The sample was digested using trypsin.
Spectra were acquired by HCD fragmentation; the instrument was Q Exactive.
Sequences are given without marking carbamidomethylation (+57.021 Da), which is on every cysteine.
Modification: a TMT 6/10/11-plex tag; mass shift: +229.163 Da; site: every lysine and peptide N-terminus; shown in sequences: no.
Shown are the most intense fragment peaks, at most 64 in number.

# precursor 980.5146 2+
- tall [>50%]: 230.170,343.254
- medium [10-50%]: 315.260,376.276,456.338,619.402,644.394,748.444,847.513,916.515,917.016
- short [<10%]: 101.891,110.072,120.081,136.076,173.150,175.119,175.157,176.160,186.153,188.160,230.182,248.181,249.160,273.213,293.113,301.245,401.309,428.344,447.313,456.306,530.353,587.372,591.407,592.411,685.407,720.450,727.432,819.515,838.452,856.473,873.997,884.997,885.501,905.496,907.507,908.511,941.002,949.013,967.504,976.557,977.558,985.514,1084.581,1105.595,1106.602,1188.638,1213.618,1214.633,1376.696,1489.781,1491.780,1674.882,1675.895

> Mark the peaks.
136.076 -> Y immonium; 230.170 -> tag ion; 315.260 -> a1; 343.254 -> b1; 376.276 -> y1; 428.344 -> a2; 447.313 -> y2; 456.338 -> b2; 530.353 -> y3-CH4SO; 587.372 -> y4-CH4SO; 591.407 -> a3; 619.402 -> b3; 644.394 -> y5-CH4SO; 720.450 -> a4; 748.444 -> b4; 819.515 -> a5; 847.513 -> b5; 976.557 -> b6; 1105.595 -> b7; 1106.602 -> b7 M+1; 1188.638 -> b8-CH4SO

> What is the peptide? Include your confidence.
LIYEVEEM(ox)GGM(ox)AK (confident)